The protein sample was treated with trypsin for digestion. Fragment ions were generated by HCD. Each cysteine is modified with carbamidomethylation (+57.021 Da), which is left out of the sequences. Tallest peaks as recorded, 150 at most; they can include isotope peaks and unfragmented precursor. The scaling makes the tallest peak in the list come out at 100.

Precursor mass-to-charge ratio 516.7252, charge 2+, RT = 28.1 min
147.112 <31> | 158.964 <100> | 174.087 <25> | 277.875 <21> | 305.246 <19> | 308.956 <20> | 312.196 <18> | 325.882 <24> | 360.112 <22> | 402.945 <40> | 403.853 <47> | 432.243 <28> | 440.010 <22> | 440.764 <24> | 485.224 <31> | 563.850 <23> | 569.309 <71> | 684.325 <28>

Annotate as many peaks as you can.
147.112 is y_1, 432.243 is y_4, 569.309 is y_5, 684.325 is y_6, 174.087 is a_2

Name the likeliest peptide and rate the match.
NSM[Oxidation]DHGVEK
How sure: 99%

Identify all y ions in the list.
y1, y4, y5 and y6.

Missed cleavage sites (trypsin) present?
The peptide contains none.

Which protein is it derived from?
histidine kinase (B9G79_02145, A0A1Z3N4Q8, Bdellovibrio bacteriovorus), residues 390 to 398; number of other genes with the same peptide: 3.

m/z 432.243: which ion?
The signal at m/z 432.243 corresponds to y_4, namely the last 4 residues (GVEK), charge 1+.